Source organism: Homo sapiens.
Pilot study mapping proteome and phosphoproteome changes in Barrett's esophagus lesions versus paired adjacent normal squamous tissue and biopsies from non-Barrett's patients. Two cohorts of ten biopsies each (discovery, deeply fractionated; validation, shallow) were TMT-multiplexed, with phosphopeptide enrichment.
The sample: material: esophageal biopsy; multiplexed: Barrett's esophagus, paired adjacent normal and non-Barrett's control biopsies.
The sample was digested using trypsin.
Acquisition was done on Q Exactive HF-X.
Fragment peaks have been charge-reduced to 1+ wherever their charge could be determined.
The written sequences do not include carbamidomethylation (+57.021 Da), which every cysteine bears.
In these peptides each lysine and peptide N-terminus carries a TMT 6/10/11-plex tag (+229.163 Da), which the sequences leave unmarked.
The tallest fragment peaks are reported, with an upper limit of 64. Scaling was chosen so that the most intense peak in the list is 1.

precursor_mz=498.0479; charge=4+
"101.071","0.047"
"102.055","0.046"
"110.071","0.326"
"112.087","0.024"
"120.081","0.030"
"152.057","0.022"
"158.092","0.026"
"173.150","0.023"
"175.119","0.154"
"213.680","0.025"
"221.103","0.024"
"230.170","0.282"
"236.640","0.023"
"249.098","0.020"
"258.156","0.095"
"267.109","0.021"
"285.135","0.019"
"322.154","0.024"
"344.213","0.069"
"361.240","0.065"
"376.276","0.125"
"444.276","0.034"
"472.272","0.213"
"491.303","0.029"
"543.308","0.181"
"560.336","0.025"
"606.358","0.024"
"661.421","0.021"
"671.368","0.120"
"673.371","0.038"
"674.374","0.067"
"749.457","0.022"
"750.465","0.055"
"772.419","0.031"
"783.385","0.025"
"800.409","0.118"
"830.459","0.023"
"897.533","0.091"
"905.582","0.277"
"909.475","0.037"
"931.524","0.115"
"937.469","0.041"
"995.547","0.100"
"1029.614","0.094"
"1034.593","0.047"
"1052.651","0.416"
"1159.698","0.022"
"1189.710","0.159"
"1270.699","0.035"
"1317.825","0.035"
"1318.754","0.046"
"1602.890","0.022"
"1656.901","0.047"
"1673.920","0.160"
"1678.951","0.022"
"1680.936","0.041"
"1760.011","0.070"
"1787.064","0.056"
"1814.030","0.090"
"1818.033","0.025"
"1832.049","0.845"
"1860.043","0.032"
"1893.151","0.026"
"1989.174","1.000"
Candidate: GGQAEKLGEKER
Confidence: 0.90
Mods: only the fixed ones
Formula: C77[13C]12H152N21[15N]3O26
Calculated mass: 1988.1623 Da
Bond coverage: 7 of 11
Protein match: Phenylalanine--tRNA ligase alpha subunit (FARSA, Q9Y285)
Residues: 145-156
Organism: Homo sapiens
Fragment annotation:
101.071  immonium Q
102.055  immonium E
112.087  immonium R-NH3
158.092  y1-NH3
175.119  y1
230.170  tag ion
344.213  b2
444.276  a3
472.272  b3
543.308  b4
661.421  y3
830.459  y5-NH3
1029.614  b6
1317.825  y7
1989.174  parent